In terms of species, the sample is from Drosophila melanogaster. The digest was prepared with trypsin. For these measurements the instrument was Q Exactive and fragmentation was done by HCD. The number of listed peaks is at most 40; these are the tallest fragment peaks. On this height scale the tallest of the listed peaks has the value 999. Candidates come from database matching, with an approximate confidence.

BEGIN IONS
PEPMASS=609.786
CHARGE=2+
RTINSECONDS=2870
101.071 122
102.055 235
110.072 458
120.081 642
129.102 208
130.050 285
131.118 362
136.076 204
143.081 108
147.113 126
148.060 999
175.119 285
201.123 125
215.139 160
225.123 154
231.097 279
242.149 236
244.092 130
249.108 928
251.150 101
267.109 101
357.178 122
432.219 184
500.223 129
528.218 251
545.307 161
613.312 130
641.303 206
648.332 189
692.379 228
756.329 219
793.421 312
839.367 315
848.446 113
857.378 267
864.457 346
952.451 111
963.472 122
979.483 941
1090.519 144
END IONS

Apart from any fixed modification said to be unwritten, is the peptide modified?
No modification to report.

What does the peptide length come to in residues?
A total of 10 residues.

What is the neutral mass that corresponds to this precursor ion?
From (m/z − 1.00728) × 2 we get 1217.557 Da.

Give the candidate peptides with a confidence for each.
FNEHLDTLTE
Chance of being right: 0.99
Competing matches: none close

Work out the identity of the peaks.
148.060 (y1); 249.108 (y2); 528.218 (b4); 641.303 (b5); 756.329 (b6); 857.378 (b7); 130.050 (y1-H2O); 231.097 (y2-H2O); 839.367 (b7-H2O); 952.451 (b8-H2O); 500.223 (a4); 613.312 (a5); 215.139 (int TL); 244.092 (int NE); 251.150 (int HL); 267.109 (int EH); 102.055 (imm E); 110.072 (imm H); 120.081 (imm F)

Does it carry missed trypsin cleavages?
The peptide contains none.

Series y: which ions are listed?
y1 and y2.

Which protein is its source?
GEO11163p1 (Dmel\CG15432, Q9VQZ5), residues 98 to 107.